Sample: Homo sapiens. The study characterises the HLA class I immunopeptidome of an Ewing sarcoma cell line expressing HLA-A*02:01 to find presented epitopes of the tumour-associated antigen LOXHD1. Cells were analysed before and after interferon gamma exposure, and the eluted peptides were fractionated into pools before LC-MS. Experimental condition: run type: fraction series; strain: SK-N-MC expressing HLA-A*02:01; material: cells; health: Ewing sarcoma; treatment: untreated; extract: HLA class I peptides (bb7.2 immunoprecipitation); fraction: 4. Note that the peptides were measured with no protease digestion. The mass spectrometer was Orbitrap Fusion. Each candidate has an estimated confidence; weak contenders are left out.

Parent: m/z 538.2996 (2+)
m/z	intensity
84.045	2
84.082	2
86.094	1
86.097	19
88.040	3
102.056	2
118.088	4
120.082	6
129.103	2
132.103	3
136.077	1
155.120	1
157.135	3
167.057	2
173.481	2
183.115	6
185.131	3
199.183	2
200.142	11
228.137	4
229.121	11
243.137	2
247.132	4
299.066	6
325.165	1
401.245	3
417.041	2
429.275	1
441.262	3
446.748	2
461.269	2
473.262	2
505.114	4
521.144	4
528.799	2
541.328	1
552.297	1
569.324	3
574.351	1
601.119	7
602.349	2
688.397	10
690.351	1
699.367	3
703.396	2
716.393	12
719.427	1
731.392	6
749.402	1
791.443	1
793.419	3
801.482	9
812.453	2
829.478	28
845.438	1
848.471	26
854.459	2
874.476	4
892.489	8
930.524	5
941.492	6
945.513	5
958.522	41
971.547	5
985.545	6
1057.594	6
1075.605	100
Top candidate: NLGRQFLEV
Posterior probability: 0.99
Modified residues: none | Formula: C48H78N14O14 | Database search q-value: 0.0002 | Protein: Nuclear mitotic apparatus protein 1 (NUMA1, Q14980) | Taxon: Homo sapiens | Measured neutral mass: 1074.585 Da | Order not shown by the fragments: N1-L2, G3-R4
Ion assignments: 118.088 is y1, 247.132 is y2, 848.471 is y7, 228.137 is b2, 441.262 is b4, 569.324 is b5, 716.393 is b6, 829.478 is b7, 958.522 is b8, 229.121 is y2-H2O, 552.297 is b5-NH3, 699.367 is b6-NH3, 812.453 is b7-NH3, 941.492 is b8-NH3, 200.142 is a2, 541.328 is a5, 688.397 is a6, 801.482 is a7, 930.524 is a8, 1075.605 is prec, 243.137 is int(LE), 84.045 is imm(E-H2O), 86.097 is imm(L/I), 102.056 is imm(E), 120.082 is imm(F)
Another precursor seems to contribute: ALVEKGEFAL/2 at m/z 538.80, with 132.103 is y1, 185.131 is b2, 793.419 is y7, 874.476 is b8, 892.489 is y8, 945.513 is b9